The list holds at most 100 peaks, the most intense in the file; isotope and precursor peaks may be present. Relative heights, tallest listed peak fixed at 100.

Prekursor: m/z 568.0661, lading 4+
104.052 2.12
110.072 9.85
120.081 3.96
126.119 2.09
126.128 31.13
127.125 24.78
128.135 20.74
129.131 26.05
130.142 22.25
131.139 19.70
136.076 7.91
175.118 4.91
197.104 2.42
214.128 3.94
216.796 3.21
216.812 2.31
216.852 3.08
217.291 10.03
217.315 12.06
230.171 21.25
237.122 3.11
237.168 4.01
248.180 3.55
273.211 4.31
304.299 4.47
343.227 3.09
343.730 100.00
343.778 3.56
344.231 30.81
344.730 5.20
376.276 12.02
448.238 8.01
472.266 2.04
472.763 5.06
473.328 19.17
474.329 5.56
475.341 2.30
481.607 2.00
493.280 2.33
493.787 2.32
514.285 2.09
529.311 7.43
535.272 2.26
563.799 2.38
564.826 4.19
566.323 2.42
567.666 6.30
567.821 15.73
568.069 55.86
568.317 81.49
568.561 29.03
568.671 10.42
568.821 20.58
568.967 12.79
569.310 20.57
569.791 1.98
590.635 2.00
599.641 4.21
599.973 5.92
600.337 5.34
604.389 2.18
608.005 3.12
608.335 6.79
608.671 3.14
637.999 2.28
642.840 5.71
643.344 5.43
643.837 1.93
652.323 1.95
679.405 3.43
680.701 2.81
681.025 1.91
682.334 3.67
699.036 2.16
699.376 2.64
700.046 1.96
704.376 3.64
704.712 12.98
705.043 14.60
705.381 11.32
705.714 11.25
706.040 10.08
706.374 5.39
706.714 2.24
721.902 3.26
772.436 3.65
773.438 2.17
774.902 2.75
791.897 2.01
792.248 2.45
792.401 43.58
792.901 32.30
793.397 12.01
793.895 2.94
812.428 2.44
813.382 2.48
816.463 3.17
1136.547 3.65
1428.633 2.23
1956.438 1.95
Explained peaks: 104.052 immonium M; 120.081 immonium F; 126.119 reporter; 126.128 reporter; 127.125 reporter; 128.135 reporter; 129.131 reporter; 130.142 reporter; 131.139 reporter; 214.128 internal GR; 230.171 cleaved tag; 237.168 y2 2+; 343.730 y4 2+; 344.231 y4 2+ iso1; 344.730 y4 2+ iso2; 376.276 y1; 448.238 b1; 473.328 y2; 474.329 y2 iso1; 493.280 y7 2+; 493.787 y7 2+ iso1; 535.272 b2; 563.799 precursor-NH3 4+; 599.641 b11 3+; 599.973 b11 3+ iso1; 608.005 y12 3+; 608.335 y12 3+ iso1; 608.671 y12 3+ iso2; 642.840 b6 2+; 643.344 b6 2+ iso1; 682.334 b3; 792.401 b9 2+; 792.901 b9 2+ iso1; 793.397 b9 2+ iso2; 793.895 b9 2+ iso3; 813.382 b4
Sequence: [+229.1629]-W[+31.9898]SFMNK[+229.1629]PSDGRPK[+229.1629]
Match confidence: 0.90
Alternatives: none found
Mods: a TMT 6/10/11-plex tag on the N-terminus, dioxidation on W1, a TMT 6/10/11-plex tag on K6 and a TMT 6/10/11-plex tag on K13
Intensity explained: 51%
Bond coverage: 8 of 12
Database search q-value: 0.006
Protein match: NADH dehydrogenase [ubiquinone] flavoprotein 1, mitochondrial (Ndufv1, A0A8I6ALF5)
Protein's organism: Rattus norvegicus
Precursor neutral mass: 2268.235 Da
Residues the ladder does not order: N5-K6, P7-D9, G10-R11

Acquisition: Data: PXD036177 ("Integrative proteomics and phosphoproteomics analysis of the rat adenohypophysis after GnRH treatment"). Sample from Rattus norvegicus. Sample conditions: material: adenohypophysis; multiplexed conditions: negative control and GnRH (gonadorelin) treated. Proteins were digested with trypsin. MS instrument: Q Exactive HF | fragmentation: HCD.